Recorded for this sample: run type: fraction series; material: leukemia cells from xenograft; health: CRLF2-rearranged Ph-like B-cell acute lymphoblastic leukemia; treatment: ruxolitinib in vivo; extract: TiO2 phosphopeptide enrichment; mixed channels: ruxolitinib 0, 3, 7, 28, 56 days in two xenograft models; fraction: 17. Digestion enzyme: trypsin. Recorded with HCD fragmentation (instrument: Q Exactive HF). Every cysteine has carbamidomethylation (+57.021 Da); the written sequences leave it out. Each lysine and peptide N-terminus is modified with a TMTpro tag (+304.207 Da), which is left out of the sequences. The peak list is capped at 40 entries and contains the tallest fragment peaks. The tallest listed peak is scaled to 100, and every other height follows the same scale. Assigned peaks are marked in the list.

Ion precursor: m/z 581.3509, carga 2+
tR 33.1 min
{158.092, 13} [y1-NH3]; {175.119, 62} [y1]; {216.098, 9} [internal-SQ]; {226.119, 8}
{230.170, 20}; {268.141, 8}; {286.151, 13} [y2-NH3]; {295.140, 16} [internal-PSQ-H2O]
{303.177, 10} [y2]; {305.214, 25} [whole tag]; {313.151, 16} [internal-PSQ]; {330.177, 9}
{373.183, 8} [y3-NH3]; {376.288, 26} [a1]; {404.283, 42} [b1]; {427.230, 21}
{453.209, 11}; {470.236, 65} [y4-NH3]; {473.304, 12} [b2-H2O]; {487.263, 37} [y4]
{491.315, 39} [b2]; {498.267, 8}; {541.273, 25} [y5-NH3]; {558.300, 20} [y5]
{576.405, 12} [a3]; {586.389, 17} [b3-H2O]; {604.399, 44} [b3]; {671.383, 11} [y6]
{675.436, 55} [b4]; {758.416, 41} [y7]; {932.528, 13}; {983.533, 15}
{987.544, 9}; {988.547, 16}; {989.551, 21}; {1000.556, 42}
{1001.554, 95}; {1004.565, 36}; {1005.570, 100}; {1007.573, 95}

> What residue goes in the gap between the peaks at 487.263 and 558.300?
Gap 71.037: alanine (A), residue mass 71.037.

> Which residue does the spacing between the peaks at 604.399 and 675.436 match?
The observed gap, 71.037, agrees with the residue mass of alanine (A), 71.037.

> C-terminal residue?
Arginine, R.

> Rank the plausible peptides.
VSIAPSQR [near certain, 99%]